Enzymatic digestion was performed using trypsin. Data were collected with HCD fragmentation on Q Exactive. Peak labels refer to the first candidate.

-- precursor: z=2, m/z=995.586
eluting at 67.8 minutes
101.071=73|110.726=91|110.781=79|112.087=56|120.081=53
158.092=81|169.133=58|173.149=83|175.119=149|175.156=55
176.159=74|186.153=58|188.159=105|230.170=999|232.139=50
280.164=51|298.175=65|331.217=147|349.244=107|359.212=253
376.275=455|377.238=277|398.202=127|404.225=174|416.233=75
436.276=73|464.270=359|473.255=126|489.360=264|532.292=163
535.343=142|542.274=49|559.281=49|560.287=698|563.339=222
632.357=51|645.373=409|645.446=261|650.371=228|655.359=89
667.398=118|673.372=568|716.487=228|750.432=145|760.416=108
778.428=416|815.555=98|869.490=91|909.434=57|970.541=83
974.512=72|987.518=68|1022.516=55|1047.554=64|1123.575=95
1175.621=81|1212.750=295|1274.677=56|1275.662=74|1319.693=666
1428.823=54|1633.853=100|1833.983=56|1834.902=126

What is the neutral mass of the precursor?
From (m/z − 1.00728) × 2 we get 1989.157 Da.

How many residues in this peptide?
Peptide length = 15 residues.

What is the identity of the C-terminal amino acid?
Lysine (K).

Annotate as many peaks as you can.
376.275: y1, 489.360: y2, 645.446: y4, 716.487: y5, 815.555: y6, 1212.750: y10, 377.238: b1, 464.270: b2, 563.339: b3, 650.371: b4, 778.428: b5, 1175.621: b9, 632.357: b4-H2O, 760.416: b5-H2O, 349.244: a1, 436.276: a2, 535.343: a3, 750.432: a5, 398.202: QPTA internal, 101.071: imm Q, 120.081: imm F, 230.170: intact tag

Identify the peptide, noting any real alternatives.
(+229.16)-FSVSQPTAQVAGVLK(+229.16) [99%]
Likely co-fragmented peptide: (+229.16)-EGGSIPVTLTFQEATGR (2+, m/z 996.53): 175.119: y1, 232.139: y2, 404.225: y4, 416.233: b2, 473.255: b3, 560.287: b4, 673.372: b5, 869.490: b7, 970.541: b8, 1123.575: y10, 1319.693: y12, 1633.853: y16